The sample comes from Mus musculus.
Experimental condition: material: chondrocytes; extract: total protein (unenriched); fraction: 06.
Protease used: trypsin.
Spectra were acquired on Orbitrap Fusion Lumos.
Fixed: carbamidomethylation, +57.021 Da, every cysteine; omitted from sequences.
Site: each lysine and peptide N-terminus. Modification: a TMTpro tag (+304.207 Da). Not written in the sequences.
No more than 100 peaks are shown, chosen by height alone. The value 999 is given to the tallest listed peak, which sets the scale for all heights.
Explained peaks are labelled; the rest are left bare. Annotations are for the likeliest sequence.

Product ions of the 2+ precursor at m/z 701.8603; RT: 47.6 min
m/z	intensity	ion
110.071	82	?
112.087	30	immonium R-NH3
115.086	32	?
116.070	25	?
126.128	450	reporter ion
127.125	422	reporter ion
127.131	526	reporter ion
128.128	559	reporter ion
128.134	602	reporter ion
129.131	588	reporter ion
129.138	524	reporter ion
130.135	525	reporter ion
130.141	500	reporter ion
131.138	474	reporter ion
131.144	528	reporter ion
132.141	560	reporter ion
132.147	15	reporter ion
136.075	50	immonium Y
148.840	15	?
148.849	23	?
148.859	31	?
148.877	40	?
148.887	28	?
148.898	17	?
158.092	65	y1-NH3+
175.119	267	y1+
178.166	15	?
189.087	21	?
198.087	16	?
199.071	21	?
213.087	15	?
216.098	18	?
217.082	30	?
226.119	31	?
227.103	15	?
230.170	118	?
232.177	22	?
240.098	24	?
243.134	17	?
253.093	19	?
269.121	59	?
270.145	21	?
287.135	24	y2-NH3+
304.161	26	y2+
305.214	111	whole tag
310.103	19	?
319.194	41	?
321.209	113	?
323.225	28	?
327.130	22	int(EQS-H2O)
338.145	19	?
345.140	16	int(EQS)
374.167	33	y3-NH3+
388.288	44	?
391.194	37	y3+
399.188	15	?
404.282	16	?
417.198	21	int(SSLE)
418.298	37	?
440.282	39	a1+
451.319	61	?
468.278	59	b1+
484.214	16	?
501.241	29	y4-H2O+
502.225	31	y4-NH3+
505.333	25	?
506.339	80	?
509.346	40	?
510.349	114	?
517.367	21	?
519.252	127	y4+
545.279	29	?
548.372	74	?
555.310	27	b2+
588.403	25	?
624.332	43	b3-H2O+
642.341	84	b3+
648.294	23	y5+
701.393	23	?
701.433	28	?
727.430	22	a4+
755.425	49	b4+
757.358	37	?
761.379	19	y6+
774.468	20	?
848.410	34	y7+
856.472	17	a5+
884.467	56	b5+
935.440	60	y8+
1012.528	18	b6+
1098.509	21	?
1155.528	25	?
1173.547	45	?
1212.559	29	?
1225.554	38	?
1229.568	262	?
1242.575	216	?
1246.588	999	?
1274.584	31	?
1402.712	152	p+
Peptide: YSSLEQSER
Match probability: 99%
Calculated monoisotopic mass: 1401.7061 Da | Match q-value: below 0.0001 | Source protein: Snurportin-1 (Snupn, Q80W37) | Residues: 35-43 | Taxon: Mus musculus
Further peaks fit a co-eluting peptide: LVAGEM(ox)GQNEPDQGGQR/3 at m/z 702.68, with b2+ 517.367, y5+ 545.279, b3+ 588.403, y7+ 757.358, b5+ 774.468